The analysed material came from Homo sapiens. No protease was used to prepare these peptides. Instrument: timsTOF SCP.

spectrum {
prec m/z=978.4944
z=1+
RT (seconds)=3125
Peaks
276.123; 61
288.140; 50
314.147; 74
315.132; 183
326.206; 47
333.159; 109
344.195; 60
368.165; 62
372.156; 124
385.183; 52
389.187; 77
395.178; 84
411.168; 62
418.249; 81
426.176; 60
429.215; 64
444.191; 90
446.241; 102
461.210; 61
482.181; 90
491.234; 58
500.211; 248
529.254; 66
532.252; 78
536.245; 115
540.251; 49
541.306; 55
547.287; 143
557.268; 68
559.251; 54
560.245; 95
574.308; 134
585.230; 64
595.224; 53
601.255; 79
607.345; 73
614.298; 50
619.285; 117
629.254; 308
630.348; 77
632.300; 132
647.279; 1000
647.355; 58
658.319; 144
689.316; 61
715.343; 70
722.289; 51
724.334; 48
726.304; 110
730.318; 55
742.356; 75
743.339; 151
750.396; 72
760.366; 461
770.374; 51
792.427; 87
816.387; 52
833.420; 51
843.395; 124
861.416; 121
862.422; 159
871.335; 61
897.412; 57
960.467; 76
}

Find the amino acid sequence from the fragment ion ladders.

Precursor record: m/z 978.4944 | charge 1+ | neutral mass 977.487 Da.

b series read N-terminus first; origin at a proton (1.007):
b(n) 315.132: +314.125 = a gap that may be Q + W (this step gives no order)
b(n) 372.156: +57.024 = G
b(n) 500.211: +128.055 = Q
b(n) 647.279: +147.068 = F
b(n) 760.366: +113.087 = L/I
b(n) 861.416: +101.050 = T
Between the last b ion and the whole peptide (MH+ - H2O): 99.07 = V

These singly charged ions give only part of the sequence: [gap 314.125]GQFLTV. Leu and Ile weigh the same, so both are written L.

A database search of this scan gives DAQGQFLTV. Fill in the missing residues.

Gap 314.125 -> DAQ (314.123)
The peptide's calculated mass is 977.482 Da.

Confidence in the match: almost certain, 99%
Marked peaks: 607.345 is y5; 792.427 is y7; 315.132 is b3; 372.156 is b4; 500.211 is b5; 647.279 is b6; 760.366 is b7; 861.416 is b8; 742.356 is b7-18; 743.339 is b7-17; 843.395 is b8-18; 619.285 is a6; 833.420 is a8; 960.467 is p-18; 314.147 is int. QGQ; 333.159 is int. GQF; 385.183 is int. AQGQ; 446.241 is int. GQFL; 461.210 is int. QGQF